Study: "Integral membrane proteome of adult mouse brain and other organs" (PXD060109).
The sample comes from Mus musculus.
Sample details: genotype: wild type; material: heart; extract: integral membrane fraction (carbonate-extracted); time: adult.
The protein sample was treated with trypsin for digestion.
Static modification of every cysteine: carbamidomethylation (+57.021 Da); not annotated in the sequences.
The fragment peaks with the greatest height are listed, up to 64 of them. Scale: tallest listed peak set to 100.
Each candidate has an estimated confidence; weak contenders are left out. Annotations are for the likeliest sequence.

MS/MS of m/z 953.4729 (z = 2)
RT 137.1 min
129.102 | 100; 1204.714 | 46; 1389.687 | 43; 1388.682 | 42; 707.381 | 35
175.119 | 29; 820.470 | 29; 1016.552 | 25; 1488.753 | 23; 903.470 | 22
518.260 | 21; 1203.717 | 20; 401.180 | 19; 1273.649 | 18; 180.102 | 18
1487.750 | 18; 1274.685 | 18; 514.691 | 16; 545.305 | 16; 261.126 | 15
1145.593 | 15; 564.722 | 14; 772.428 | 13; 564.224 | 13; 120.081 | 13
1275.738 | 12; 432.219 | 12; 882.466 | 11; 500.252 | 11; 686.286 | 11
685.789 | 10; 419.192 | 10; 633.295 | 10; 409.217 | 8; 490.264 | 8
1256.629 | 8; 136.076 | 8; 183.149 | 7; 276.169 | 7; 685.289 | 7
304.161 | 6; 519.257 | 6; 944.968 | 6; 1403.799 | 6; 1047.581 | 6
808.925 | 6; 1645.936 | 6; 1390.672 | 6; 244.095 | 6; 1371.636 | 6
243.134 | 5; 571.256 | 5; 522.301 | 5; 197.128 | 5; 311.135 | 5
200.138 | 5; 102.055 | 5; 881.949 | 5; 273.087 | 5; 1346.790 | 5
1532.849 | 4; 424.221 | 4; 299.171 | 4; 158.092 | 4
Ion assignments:
1389.687: y11 13C
1388.682: y11
175.119: y1
1016.552: y8
1488.753: y12 13C
903.470: y7
518.260: b4
401.180: b3-H2O
1273.649: y10
1487.750: y12
545.305: y4
1145.593: y9
772.428: y6
120.081: immonium F
432.219: y3
500.252: b4-H2O
419.192: b3
490.264: a4
1256.629: y10-NH3
304.161: y2
944.968: parent-NH3++
102.055: immonium E
273.087: b2-H2O
158.092: y1-NH3
Proposed peptide: [Formyl]-DFKVDQEIMNIIQER, moderate, 80% or DFK[Formyl]VDQEIMNIIQER, very low, 10%
The site of the modification is ambiguous.
From protein: NADH dehydrogenase [ubiquinone] 1 beta subcomplex subunit 10 (Ndufb10, Q9DCS9) | Protein positions: 95-109 | Organism: Mus musculus